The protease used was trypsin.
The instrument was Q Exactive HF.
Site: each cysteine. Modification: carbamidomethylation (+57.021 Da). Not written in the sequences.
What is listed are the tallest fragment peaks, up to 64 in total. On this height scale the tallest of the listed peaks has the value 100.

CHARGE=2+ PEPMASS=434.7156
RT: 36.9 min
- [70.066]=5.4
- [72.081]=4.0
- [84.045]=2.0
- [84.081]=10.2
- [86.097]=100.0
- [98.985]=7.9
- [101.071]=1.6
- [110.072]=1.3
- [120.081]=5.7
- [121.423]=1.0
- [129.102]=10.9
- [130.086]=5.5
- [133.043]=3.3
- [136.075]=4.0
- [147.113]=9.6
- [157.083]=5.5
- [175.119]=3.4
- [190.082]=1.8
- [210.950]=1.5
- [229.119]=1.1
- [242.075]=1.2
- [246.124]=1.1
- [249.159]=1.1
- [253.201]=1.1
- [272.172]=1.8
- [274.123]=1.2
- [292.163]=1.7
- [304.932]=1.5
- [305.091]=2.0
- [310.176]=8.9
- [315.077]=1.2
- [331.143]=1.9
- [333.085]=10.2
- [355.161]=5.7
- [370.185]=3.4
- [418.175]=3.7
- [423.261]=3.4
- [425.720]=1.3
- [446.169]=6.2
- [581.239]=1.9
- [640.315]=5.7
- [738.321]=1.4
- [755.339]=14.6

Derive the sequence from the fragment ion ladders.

The precursor appears at m/z 434.7156 with charge 2+; its neutral mass is 867.417 Da.

The y series goes from the C-terminus, and its starting value is water plus a proton (19.018):
y1 147.113: +128.095 = K
y2 310.176: +163.063 = Y
y3 423.261: +113.085 = L/I
y5 640.315: +217.054 = a gap that could be C(+57.02) + G
y6 755.339: +115.024 = a gap consistent with D
Between the last y ion and the whole peptide (MH+): 113.08 = L/I

b series, reading in from the N-terminus, initial value a proton (1.007):
b2 229.119: +228.112 = a gap that could be D + L/I, or E + V, or M + P
b4 446.169: +217.050 = a gap that could be C(+57.02) + G
What remains between the final b ion and the whole peptide (MH+, less water)? 404.24 = residues not identified by this step

Together the steps give L<115.024><217.050>LYK, with each open stretch written as its mass. Read L as L or I.

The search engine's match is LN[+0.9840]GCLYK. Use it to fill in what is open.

The gap of 115.024 is N[+0.9840], calculated 115.027.
The gap of 217.050 is GC[+57.0215], calculated 217.052.
Whole peptide: calculated 867.416 Da, measured 867.417.

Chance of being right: 0.99
Annotation:
- 84.081: imm(K-NH3)
- 86.097: imm(L/I)
- 129.102: y1-H2O
- 130.086: y1-NH3
- 133.043: imm(C(cam))
- 136.075: imm(Y)
- 147.113: y1
- 229.119: b2
- 274.123: int CL
- 292.163: y2-H2O
- 310.176: y2
- 331.143: int GCL
- 333.085: int N[+0.9840]GC
- 418.175: a4
- 423.261: y3
- 446.169: b4
- 640.315: y5
- 738.321: y6-NH3
- 755.339: y6